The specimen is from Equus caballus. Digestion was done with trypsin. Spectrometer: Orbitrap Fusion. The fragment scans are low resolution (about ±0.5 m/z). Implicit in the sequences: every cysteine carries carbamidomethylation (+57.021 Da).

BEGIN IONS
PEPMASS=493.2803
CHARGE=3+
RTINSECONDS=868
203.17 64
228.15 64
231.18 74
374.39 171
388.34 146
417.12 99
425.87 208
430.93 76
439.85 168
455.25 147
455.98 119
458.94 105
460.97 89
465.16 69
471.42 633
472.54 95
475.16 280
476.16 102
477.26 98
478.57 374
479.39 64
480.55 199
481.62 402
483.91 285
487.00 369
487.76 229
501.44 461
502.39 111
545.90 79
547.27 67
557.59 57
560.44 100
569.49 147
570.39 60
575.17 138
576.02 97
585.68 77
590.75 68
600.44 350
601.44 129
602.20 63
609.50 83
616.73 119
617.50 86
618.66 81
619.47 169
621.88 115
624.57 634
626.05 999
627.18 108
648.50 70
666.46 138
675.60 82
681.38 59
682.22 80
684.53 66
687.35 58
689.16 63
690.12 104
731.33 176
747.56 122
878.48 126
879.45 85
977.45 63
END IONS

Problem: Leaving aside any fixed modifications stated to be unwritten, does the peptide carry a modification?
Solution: Modifications to report: none.

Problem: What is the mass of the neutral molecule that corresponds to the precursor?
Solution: 1476.819 Da = 3 × (m/z − 1.00728).

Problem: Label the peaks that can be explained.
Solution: 388.34 (y(3)); 501.44 (y(4)); 600.44 (y(5)); 747.56 (y(6)); 374.39 (y(6)++); 560.44 (y(9)++); 624.57 (y(10)++); 689.16 (y(11)++); 231.18 (b(2)); 731.33 (b(6)); 878.48 (b(7)); 439.85 (b(7)++); 977.45 (b(8)); 545.90 (b(9)++); 666.46 (b(11)++); 203.17 (a(2)); 502.39 (y(4) isotope); 601.44 (y(5) isotope); 879.45 (b(7) isotope)

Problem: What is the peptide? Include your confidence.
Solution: {"TEKENEFVLIKK": 0.99}

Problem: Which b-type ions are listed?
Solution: b2, b6, b7, b8, b9 and b11.

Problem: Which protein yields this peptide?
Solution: Keratin, type II cytoskeletal 8 (KRT8, A0A5F5PVN6), residues 193 to 204.